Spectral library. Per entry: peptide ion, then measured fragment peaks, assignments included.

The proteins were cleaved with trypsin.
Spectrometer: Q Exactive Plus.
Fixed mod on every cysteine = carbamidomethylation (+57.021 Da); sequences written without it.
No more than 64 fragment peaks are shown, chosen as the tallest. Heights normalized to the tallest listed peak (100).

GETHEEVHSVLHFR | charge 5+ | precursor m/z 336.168
120.0809 27 "immonium F"
123.0804 35
124.0391 8
125.0594 11
128.1066 4
129.1022 4
130.0867 3
140.0701 8
141.0656 20
141.0908 3
143.0702 4
145.0491 3
147.1127 3
157.0856 4
158.0809 18
158.0923 4 "y1-NH3"
159.0763 16 "a2"
159.1128 20
169.0853 21
173.1283 65
175.1188 20 "y1"
187.0715 3 "b2"
187.1081 3
195.0863 3
201.1226 11
203.0905 3
215.1273 3
225.0973 4
230.1264 9 "y3²⁺"
237.1365 3
239.1137 11
251.1266 5
251.1503 4
255.1447 11
261.1318 3
267.1071 3
267.1573 3
272.1715 3
286.6682 4 "y4²⁺"
301.1631 3
305.1595 3 "y2-NH3"
316.6405 3
322.1501 4
322.1862 62 "y2"
332.1344 3
350.1460 4 "int(ETH-H2O)"
368.1548 3 "int(ETH)"
378.1389 3 "int(HEE-H2O)"
379.7194 3 "y6²⁺"
396.1498 3 "int(HEE)"
437.2522 3 "int(HSVL)"
451.2642 3
452.2703 3
459.2447 33 "y3"
466.1978 3
472.2865 100
479.1899 8
495.2180 8 "int(HEEV)"
497.1984 4 "int(ETHE)"
523.3050 4
572.3301 27 "y4"
608.2292 10
671.4000 8 "y5"
758.4313 17 "y6"
P(correct): 0.99

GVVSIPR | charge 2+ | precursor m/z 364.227
55.0549 8
66.4809 2
70.0659 3 "immonium P"
72.0813 100 "immonium V"
74.0606 1
86.0968 9 "immonium L/I"
110.0709 2
112.0873 1 "immonium R-NH3"
129.1021 75 "a2"
129.1118 3 "immonium R"
145.0967 3
156.0762 3
157.0968 23 "b2"
159.1124 2 "int(VS-CO)"
171.1484 5 "int(VV-CO)"
175.1189 6 "y1"
187.1071 4 "int(VS)"
199.1440 1 "int(VV)"
211.1424 2 "int(IP)"
253.1903 1
255.1451 15 "y2-NH3"
256.1654 1 "b3"
272.1703 14 "y2"
282.1805 2
327.2020 5 "y6-NH3²⁺"
385.2529 8 "y3"
472.2867 61 "y4"
553.3452 3
571.2693 2
571.3547 50 "y5"
571.4437 2
P(correct): 0.99

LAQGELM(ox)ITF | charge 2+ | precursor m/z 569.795
84.0447 5 "immonium E-H2O"
84.0812 6
86.0967 100 "immonium L/I"
97.4436 6
101.0710 17 "immonium Q"
110.0709 11
120.0806 52 "immonium F"
129.1015 11
136.0751 6
147.1123 4
157.1331 14 "a2"
166.0859 45 "y1"
175.1179 3
185.1273 6 "b2"
187.1448 4 "int(IT-CO)"
197.1288 3 "int(IT-H2O)"
208.1080 3
215.1378 6 "int(IT)"
221.1296 3
233.1298 4 "int(LM(ox)-CO)"
249.1220 5 "y2-H2O"
261.1256 14 "int(LM(ox))"
267.1326 20 "y2"
365.1809 4
411.1865 11
447.1885 4 "int(GELM(ox))"
558.2184 13
612.3315 6 "b6"
741.3574 5 "b7-H2O"
759.3665 11 "b7"
P(correct): 0.99

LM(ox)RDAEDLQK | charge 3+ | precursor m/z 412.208
86.0969 100 "immonium L/I"
101.0712 16 "immonium Q"
102.0553 11 "immonium E"
129.1023 40 "y1-H2O"
130.0859 23 "y1-NH3"
131.1173 3
147.1127 24 "y1"
180.1014 15
201.1226 7 "int(DL-CO)"
229.1177 4 "int(DL)"
234.6318 2
240.1332 5
242.1500 4 "int(LQ)"
257.1602 10 "y2-H2O"
258.1443 19 "y2-NH3"
266.6322 3 "b4²⁺"
275.1712 8 "y2"
288.1508 3
355.1702 2
388.2534 14 "y3"
392.1841 3
414.2476 2
419.1729 4 "int(M(ox)RD)"
424.1805 3 "b7²⁺"
468.2556 2 "b4-CH4SO"
503.2826 14 "y4"
532.2525 3 "b4"
539.2913 2 "b5-CH4SO"
555.2496 2
561.2653 4 "y9²⁺"
587.2432 3
603.2893 5 "b5"
619.2542 3
632.3250 4 "y5"
670.2780 13
732.3365 3 "b6"
734.2696 19
783.3620 19 "b7-CH4SO"
829.3594 3 "b7-H2O"
847.3568 23 "b7"
911.4164 4
975.4241 3
P(correct): 0.99